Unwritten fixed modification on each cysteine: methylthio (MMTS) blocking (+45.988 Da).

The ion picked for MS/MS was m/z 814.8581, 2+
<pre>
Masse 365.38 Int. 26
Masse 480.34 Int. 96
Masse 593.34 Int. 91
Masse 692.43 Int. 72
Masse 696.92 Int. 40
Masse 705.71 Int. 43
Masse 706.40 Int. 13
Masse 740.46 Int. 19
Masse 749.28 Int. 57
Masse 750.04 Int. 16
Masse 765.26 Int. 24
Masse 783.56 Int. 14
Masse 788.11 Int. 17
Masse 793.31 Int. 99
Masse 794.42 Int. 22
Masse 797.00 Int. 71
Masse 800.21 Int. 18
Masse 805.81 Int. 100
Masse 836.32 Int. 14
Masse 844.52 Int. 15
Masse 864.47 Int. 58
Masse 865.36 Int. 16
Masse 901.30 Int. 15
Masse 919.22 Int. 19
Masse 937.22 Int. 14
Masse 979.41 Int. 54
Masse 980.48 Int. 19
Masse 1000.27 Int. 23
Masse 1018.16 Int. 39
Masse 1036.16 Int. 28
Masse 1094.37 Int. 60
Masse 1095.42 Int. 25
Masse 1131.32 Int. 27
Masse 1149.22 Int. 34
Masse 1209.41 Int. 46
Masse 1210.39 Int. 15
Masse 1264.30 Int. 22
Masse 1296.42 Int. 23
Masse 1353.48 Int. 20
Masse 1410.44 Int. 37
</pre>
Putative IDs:
- MSGGSDDDATVIN[Deamidated]AFK, 98%
Modified residues: deamidation on N13
Theoretical neutral mass: 1627.7036 Da
Bonds covered: 13 of 15
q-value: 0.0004
Protein: EF-hand domain-containing protein (BEMITA_LOCUS13021, A0A9P0FA61)
Taxon: Bemisia tabaci
Precursor neutral mass: 1627.702 Da
Annotated peaks:
parent-H2O^2: 805.81
y7: 793.31
y4: 480.34
y5: 593.34
y6: 692.43
y10: 1094.37
y8: 864.47
y15^2: 749.28
y9: 979.41
y11: 1209.41
y14^2: 705.71
b11-H2O: 1018.16
y14: 1410.44
b12: 1149.22
b11: 1036.16
b12-H2O: 1131.32
y3: 365.38
y10 isotope: 1095.42
b8: 765.26
y12: 1296.42
y7 isotope: 794.42
b13: 1264.30
y13: 1353.48
y15-H2O^2: 740.46
b10-H2O: 919.22
y9 isotope: 980.48
y8 isotope: 865.36
y11 isotope: 1210.39
b9: 836.32
b10: 937.22

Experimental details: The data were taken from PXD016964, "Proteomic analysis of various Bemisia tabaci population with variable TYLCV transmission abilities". Organism(s): Bemisia tabaci. Sample conditions: material: whole adult insects; medium: cotton seedlings. Protein digestion was performed with trypsin. Instrument | LTQ Orbitrap Velos. Fragment m/z values are accurate only to about 0.5.